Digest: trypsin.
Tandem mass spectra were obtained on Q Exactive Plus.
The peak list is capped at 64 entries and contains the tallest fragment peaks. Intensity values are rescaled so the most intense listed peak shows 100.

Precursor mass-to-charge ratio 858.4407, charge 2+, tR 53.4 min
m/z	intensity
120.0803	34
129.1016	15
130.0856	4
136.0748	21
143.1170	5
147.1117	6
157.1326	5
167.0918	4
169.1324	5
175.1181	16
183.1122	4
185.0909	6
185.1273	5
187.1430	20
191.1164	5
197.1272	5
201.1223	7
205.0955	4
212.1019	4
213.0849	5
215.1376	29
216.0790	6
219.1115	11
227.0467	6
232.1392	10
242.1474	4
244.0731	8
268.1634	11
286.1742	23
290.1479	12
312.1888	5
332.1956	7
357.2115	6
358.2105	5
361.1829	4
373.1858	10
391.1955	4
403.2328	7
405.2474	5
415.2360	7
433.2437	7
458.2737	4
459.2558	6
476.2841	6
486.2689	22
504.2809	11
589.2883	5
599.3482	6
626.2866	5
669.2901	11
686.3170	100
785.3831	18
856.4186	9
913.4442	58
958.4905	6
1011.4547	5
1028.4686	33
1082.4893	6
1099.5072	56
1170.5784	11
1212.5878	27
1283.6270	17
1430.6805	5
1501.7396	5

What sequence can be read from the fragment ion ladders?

The precursor at m/z 858.4407 with charge 2+ has a neutral mass of 1714.867 Da.

Here is the y series, read from the C-terminus and starting from water plus a proton (19.018):
y1 175.1181: +156.1003 = R
y2 232.1392: +57.0211 = G
y3 361.1829: +129.0437 = E
y ion 686.3170: +325.1341 = residues not identified by this step
y ion 785.3831: +99.0661 = V
y ion 856.4186: +71.0355 = A
y ion 913.4442: +57.0256 = G
y ion 1028.4686: +115.0244 = D
y ion 1099.5072: +71.0386 = A
y ion 1212.5878: +113.0806 = L/I
y ion 1283.6270: +71.0392 = A
y ion 1501.7396: +218.1126 = a gap (could be A + F, in either order)
The whole peptide (MH+) lies 214.13 above the last y ion, matching a gap (could be L/I + T, in either order)

The b series is read from the N-terminus and starts from a proton (1.007):
b2 215.1376: +214.1303 = a gap (could be L/I + T, in either order)
b3 286.1742: +71.0366 = A
b4 433.2437: +147.0695 = F
b5 504.2809: +71.0372 = A

Together the steps give <214.1303>AFALADGAV<325.1341>EGR, with each open stretch written as its mass. L = Leu or Ile.

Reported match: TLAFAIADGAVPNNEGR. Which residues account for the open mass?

214.1303 Da is TL, whose residues add up to 214.132.
325.1341 Da is PNN, whose residues add up to 325.139.
Calculated mass 1714.864 Da; observed 1714.867 Da.

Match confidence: firm
Fragment annotation: 686.3170 [y6], 913.4442 [y9], 1099.5072 [y11], 120.0803 [imm F], 1028.4686 [y10], 215.1376 [b2], 1212.5878 [y12], 286.1742 [b3], 486.2689 [b5-H2O], 187.1430 [a2], 785.3831 [y7], 1283.6270 [y13], 175.1181 [y1], 290.1479 [internal AFA], 219.1115 [internal AF], 504.2809 [b5], 669.2901 [y6-NH3], 268.1634 [b3-H2O], 232.1392 [y2], 856.4186 [y8], 415.2360 [b4-H2O], 403.2328 [internal LAFA], 433.2437 [b4], 332.1956 [internal LAF], 476.2841 [a5], 599.3482 [b6-H2O], 1082.4893 [y11-NH3], 191.1164 [internal AF-CO], 197.1272 [b2-H2O], 1501.7396 [y15], 185.1273 [internal LA], 405.2474 [a4], 157.1326 [internal LA-CO], 361.1829 [y3], 212.1019 [internal PN]